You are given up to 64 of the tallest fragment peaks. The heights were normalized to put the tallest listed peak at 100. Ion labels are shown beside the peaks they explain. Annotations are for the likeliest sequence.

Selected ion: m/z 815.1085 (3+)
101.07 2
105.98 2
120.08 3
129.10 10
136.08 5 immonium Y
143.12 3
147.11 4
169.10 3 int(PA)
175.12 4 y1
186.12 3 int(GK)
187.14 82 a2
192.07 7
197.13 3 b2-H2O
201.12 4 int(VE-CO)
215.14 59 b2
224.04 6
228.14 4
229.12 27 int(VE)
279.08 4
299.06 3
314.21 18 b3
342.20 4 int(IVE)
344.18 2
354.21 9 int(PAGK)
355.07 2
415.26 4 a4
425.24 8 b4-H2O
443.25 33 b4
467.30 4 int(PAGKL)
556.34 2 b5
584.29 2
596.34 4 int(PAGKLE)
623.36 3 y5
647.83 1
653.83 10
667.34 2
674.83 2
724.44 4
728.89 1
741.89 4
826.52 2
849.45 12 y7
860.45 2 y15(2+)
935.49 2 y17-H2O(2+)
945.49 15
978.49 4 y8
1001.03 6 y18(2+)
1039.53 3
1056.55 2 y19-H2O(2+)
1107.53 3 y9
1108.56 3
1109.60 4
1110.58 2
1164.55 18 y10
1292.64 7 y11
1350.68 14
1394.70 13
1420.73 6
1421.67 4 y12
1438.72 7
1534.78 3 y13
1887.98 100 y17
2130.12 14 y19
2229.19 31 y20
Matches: {"TIVEIPAGKLEKGEEPEYTALR": 0.99}
Chemical formula: C109H179N27O36 | Error: +1.3 ppm | Explained intensity: 77% | Precursor neutral mass: 2442.304 Da | Stretches of unproven order: T1-I2, P6-A7, G8-K9, P16-E17, Y18-L21

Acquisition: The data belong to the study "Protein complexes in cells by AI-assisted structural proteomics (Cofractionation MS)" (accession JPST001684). In terms of species, the sample is from Bacillus subtilis subsp. subtilis str. 168. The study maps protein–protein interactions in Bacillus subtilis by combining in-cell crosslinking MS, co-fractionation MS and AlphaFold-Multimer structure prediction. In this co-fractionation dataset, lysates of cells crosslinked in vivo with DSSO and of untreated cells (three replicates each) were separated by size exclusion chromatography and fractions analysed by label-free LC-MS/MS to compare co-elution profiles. For digestion, trypsin was used. For these measurements the instrument was Q Exactive.